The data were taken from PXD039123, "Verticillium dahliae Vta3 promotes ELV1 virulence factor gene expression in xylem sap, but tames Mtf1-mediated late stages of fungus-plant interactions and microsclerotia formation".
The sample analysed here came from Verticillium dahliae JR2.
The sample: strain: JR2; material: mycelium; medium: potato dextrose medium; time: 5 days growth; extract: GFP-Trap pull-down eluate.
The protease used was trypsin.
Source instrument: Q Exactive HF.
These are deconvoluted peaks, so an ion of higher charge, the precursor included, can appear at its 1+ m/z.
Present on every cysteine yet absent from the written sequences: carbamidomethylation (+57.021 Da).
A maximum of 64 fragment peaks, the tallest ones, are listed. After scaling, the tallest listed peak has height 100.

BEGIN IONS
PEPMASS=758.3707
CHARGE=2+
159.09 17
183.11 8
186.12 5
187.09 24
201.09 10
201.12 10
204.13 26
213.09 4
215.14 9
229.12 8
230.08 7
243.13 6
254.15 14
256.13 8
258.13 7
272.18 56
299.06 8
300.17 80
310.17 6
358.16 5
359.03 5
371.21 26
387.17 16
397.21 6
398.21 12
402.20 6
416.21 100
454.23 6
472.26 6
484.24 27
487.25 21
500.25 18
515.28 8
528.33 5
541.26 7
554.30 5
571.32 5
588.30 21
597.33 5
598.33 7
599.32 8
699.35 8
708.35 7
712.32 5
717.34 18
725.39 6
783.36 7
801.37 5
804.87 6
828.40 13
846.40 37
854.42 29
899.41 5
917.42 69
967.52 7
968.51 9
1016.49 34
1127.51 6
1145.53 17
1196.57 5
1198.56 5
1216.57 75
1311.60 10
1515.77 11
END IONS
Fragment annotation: [(204.13, "y2 +GK"), (416.21, "y4 +PD"), (487.25, "y5 +A"), (588.30, "y6 +T"), (717.34, "y7 +E"), (846.40, "y8 +E"), (917.42, "y9 +A"), (1016.49, "y10 +V"), (1145.53, "y11 +E"), (1216.57, "y12 +A"), (300.17, "b2 +LW"), (371.21, "b3 +A"), (500.25, "b4 +E"), (599.32, "b5 +V"), (186.12, "y2-H2O"), (398.21, "y4-H2O"), (899.41, "y9-H2O"), (1127.51, "y11-H2O"), (1198.56, "y12-H2O"), (272.18, "a2"), (472.26, "a4"), (201.09, "int. AE"), (201.12, "int. EV-CO"), (213.09, "int. PD"), (229.12, "int. EV"), (258.13, "int. WA"), (387.17, "int. WAE"), (159.09, "immonium W")]
Likeliest peptide: LWAEVAEETAPDGK
Conf.: confident, 99%
Error: +1.0 ppm | Cleavages seen: 10 of 13 | Order not shown by the fragments: L1-W2, P11-D12, G13-K14